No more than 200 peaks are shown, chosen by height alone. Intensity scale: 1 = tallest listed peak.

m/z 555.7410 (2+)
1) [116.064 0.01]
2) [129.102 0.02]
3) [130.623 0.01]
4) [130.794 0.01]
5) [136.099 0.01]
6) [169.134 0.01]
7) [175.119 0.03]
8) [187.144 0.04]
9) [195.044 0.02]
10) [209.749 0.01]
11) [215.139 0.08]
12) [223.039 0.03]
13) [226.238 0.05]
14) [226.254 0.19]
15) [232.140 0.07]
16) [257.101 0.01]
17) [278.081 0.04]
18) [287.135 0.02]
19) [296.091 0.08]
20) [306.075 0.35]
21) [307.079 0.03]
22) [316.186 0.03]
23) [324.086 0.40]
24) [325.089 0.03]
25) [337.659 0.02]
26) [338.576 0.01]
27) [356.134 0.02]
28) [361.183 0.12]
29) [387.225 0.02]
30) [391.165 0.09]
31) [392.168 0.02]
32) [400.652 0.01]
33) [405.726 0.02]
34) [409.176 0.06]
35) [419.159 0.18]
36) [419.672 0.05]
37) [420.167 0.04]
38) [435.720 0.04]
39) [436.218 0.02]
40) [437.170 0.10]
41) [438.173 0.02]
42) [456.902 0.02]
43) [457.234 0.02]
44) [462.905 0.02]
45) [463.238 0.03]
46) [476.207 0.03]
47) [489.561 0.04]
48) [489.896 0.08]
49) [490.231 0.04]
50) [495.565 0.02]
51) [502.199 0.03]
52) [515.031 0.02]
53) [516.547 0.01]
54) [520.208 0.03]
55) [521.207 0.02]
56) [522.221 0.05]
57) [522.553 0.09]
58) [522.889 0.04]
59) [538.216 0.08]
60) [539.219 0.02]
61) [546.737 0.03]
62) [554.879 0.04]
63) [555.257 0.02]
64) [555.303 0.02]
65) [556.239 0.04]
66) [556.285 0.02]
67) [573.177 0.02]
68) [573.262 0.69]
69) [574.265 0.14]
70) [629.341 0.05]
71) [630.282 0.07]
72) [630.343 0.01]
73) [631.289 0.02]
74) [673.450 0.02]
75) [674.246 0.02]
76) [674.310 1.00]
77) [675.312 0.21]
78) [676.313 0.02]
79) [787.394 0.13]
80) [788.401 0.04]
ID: C(triox)ATITPDEGR
Confidence in the match: 85%
Competing matches: other, 15%
Theoretical neutral mass: 1109.4659 Da; Share of listed intensity explained: 74%; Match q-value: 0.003; Residues the ladder does not order: C1-A2
Assigned peaks: 175.119 -> y1 | 187.144 -> internal TI-CO | 195.044 -> a2 | 215.139 -> internal TI | 223.039 -> b2 | 232.140 -> y2 | 287.135 -> y5²⁺ | 296.091 -> a3 | 306.075 -> b3-H2O | 307.079 -> b3-H2O iso1 | 316.186 -> internal TIT | 324.086 -> b3 | 325.089 -> b3 iso1 | 337.659 -> y6²⁺ | 361.183 -> y3 | 387.225 -> internal ATIT | 409.176 -> a4 | 419.159 -> b4-H2O | 435.720 -> y8-H2O²⁺ | 436.218 -> y8-H2O²⁺ iso1 | 437.170 -> b4 | 438.173 -> b4 iso1 | 476.207 -> y4 | 520.208 -> b5-H2O | 521.207 -> b5-H2O iso1 | 538.216 -> b5 | 539.219 -> b5 iso1 | 546.737 -> prec-H2O²⁺ | 573.262 -> y5 | 574.265 -> y5 iso1 | 674.310 -> y6 | 675.312 -> y6 iso1 | 676.313 -> y6 iso2 | 787.394 -> y7 | 788.401 -> y7 iso1

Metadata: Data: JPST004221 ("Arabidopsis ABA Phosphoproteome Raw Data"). The sample under study is from Arabidopsis thaliana. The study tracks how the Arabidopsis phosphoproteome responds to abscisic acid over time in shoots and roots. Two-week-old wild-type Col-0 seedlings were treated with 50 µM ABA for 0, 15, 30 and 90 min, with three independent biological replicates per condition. The peptides result from digestion with trypsin. Instrument: Q Exactive, HCD.